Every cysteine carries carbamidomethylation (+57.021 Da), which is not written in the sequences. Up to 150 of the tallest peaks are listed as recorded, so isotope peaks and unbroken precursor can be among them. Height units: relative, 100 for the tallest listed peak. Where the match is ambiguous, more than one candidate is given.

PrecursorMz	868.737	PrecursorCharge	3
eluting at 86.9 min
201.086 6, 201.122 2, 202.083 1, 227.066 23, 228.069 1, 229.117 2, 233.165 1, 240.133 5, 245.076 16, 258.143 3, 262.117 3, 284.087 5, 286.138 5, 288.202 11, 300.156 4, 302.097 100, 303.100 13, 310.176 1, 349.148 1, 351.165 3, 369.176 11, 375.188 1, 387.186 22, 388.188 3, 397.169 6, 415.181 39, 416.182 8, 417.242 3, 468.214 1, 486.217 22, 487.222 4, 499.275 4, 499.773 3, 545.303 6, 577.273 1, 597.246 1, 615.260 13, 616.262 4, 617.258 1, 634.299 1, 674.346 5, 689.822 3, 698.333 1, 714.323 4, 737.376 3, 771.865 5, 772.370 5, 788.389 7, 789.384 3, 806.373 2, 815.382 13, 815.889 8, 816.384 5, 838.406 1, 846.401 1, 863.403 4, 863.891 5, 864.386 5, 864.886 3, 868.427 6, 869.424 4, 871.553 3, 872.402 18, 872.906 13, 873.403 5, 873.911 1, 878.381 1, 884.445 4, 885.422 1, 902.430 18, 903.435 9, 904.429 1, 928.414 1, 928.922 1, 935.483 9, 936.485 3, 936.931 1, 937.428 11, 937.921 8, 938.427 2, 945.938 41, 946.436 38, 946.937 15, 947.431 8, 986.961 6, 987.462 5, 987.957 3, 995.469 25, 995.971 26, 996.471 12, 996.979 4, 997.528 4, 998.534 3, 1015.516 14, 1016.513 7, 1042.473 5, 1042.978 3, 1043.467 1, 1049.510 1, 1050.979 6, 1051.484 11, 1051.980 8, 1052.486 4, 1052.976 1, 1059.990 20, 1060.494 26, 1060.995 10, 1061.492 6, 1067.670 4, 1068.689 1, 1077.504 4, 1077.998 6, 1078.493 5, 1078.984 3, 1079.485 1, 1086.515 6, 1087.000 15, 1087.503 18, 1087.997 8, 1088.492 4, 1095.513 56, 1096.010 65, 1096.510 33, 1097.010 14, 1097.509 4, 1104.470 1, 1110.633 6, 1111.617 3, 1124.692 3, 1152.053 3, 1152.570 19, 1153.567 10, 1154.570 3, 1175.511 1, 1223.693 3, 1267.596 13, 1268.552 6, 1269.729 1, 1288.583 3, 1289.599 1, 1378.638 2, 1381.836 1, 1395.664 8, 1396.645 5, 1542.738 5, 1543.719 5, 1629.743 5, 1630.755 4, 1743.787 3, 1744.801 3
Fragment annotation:
ion	m/z
y2	288.202
y3	417.242
y4	545.303
y5	674.346
y6	788.389
y7	902.430
y8	1015.516
y9	1152.570
y10	1267.596
y10^2	634.299
y11	1395.664
y11^2	698.333
y12	1542.738
y12^2	771.865
y13	1629.743
y13^2	815.382
y14	1743.787
y14^2	872.402
y15^2	945.938
y16^2	995.469
y17^2	1059.990
y18^2	1095.513
y19^2	1152.053
b2	245.076
b3	302.097
b4	415.181
b5	486.217
b6	615.260
b7	714.323
y11-NH3	1378.638
y11-NH3^2	689.822
y13-H2O^2	806.373
y14-H2O^2	863.403
y14-NH3^2	863.891
y15-H2O^2	936.931
y15-NH3^2	937.428
y16-NH3^2	986.961
y17-H2O^2	1050.979
y17-NH3^2	1051.484
y18-H2O^2	1086.515
y18-NH3^2	1087.000
b2-H2O	227.066
b3-H2O	284.087
b4-H2O	397.169
b6-H2O	597.246
a4	387.186
internal AE	201.086
internal EV-CO	201.122
internal NS	202.083
internal EV	229.117
internal FN	262.117
internal DGI	286.138
internal AEV	300.156
internal FNS	349.148
b2-H2O isotope	228.069
b3 isotope	303.100
a4 isotope	388.188
b4 isotope	416.182
b5 isotope	487.222
b6 isotope	616.262
y12^2 isotope	772.370
y13^2 isotope	815.889
y13^2 2nd isotope	816.384
y14-NH3^2 isotope	864.386
y14-NH3^2 2nd isotope	864.886
y14^2 isotope	872.906
y14^2 2nd isotope	873.403
y14^2 3rd isotope	873.911
y7 isotope	903.435
y15^2 isotope	946.436
y15^2 2nd isotope	946.937
y15^2 3rd isotope	947.431
y16-NH3^2 isotope	987.462
y16-NH3^2 2nd isotope	987.957
y16^2 isotope	995.971
y16^2 2nd isotope	996.471
y16^2 3rd isotope	996.979
y8 isotope	1016.513
y17-NH3^2 isotope	1051.980
y17-NH3^2 2nd isotope	1052.486
y17^2 isotope	1060.494
y17^2 2nd isotope	1060.995
y17^2 3rd isotope	1061.492
y18-NH3^2 isotope	1087.503
y18-NH3^2 2nd isotope	1087.997
y18-NH3^2 3rd isotope	1088.492
y18^2 isotope	1096.010
y18^2 2nd isotope	1096.510
y18^2 3rd isotope	1097.010
y9 isotope	1153.567
y9 2nd isotope	1154.570
y13 isotope	1630.755
y14 isotope	1744.801
Sequences that fit: {"(ac)-SDGIAEVFNSFQDHLNNEQELR": 0.99}
Modifications: acetylation on the N-terminus; Chemical formula: C111H166N32O41; Calculated monoisotopic mass: 2603.1888 Da; Bonds covered: 19 of 21; Protein: Translin (A0A7M7Q1V5); Protein positions: 2-23; Organism: Nasonia vitripennis; Observed mass: 2603.189 Da; Order not shown by the fragments: S1-D2, L21-R22

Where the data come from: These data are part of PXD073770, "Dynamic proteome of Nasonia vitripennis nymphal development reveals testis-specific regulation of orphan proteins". Material from Nasonia vitripennis was analysed. Digestion was done with trypsin. Instrument: Q Exactive HF.